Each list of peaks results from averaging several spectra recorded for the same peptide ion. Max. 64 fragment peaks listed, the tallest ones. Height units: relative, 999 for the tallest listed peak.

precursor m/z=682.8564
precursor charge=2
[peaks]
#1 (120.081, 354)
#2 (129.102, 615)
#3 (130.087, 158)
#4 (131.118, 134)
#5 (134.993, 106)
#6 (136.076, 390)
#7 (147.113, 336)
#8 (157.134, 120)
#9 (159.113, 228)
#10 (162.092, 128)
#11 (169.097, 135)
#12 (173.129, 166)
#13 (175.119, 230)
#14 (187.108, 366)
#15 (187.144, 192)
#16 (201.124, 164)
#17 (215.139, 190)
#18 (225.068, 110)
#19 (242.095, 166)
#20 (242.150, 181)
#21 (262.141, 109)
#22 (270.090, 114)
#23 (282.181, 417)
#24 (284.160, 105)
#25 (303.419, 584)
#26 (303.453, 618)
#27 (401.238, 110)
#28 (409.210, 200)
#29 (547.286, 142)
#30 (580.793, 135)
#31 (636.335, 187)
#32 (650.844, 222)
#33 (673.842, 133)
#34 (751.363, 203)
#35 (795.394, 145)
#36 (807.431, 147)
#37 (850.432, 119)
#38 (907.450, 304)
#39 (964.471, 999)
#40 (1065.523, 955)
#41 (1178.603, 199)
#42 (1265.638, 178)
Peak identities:
| m/z | ion |
|---|---|
| 147.113 | y1 |
| 262.141 | y2 |
| 409.210 | y3 |
| 636.335 | y5 |
| 751.363 | y6 |
| 850.432 | y7 |
| 907.450 | y8 |
| 964.471 | y9 |
| 1065.523 | y10 |
| 1178.603 | y11 |
| 1265.638 | y12 |
| 187.108 | b2 |
| 401.238 | b4 |
| 129.102 | y1-H2O |
| 130.087 | y1-NH3 |
| 169.097 | b2-H2O |
| 282.181 | b3-H2O |
| 159.113 | a2 |
| 173.129 | int. SL-CO |
| 187.144 | int. LT-CO |
| 201.124 | int. SL |
| 215.139 | int. LT |
| 120.081 | imm(F) |
Peptide candidates:
- VSLTGGVDNLFDK, 0.99
Theoretical neutral mass: 1363.6983 Da
Share of listed intensity explained: 64%
Backbone bonds with an ion: 11 of 12
Protein: Ferrienterobactin receptor (fepA, P05825)
Position in protein: 691-703
Species: Escherichia coli
Residues the ladder does not order: N9-L10

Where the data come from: The sample is from Escherichia coli. The experiment used HCD for fragmentation.